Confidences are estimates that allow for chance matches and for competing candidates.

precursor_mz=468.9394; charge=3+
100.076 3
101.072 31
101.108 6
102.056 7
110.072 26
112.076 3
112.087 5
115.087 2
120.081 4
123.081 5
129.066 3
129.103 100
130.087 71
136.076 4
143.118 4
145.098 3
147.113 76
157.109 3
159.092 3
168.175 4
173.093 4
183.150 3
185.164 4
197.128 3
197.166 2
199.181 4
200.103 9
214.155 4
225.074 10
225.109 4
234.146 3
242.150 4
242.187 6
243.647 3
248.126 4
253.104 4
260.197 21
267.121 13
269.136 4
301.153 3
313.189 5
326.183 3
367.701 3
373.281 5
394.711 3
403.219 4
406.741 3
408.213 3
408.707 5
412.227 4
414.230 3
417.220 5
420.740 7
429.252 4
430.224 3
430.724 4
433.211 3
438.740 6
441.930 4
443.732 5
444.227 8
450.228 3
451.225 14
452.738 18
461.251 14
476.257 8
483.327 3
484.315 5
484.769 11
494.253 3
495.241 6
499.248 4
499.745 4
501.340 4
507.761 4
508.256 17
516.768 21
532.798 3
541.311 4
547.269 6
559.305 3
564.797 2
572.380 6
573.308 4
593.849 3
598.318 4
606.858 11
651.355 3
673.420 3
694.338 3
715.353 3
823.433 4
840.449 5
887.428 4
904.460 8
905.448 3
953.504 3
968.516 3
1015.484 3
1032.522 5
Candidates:
1) KM(+15.99)RVSNTAQLLK [secure]
Mods: oxidation on M2 | Error: +3.2 ppm | Matched intensity: 58% | From protein: Transcriptional regulator, LuxR family (NITMOv2_4457, A0A0K2GIR6) | Protein's organism: Nitrospira moscoviensis
Fragment matches: 129.103 is y1-H2O | 147.113 is y1 | 130.087 is y1-NH3 | 101.072 is imm. Q | 516.768 is b9++ | 260.197 is y2 | 452.738 is b8++ | 508.256 is b9-NH3++ | 444.227 is b8-NH3++ | 904.460 is b8 | 572.380 is y5 | 242.187 is y2-H2O | 101.108 is a1 | 112.087 is imm. R-NH3 | 313.189 is int(AQL) | 1032.522 is b9 | 417.220 is b7++ | 373.281 is y3 | 408.707 is b7-NH3++ | 443.732 is b8-H2O++ | 484.315 is y4-NH3 | 501.340 is y4 | 507.761 is b9-H2O++ | 573.308 is b10++ | 673.420 is y6 | 414.230 is b3-H2O | 301.153 is int(VSN) | 483.327 is y4-H2O | 408.213 is b7-H2O++ | 715.353 is b6-NH3 | 564.797 is b10-NH3++

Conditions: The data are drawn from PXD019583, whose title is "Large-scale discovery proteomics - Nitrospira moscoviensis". The sample originates from Nitrospira moscoviensis. Conditions of this sample: strain: M-1; genome: NZ_CP011801.1; material: cells; medium: NOB mineral salts medium with nitrite; setting: membrane bioreactor, steady state; extract: membrane protein fraction (DDM solubilised). Protein cleavage by trypsin. Which instrument? Q Exactive.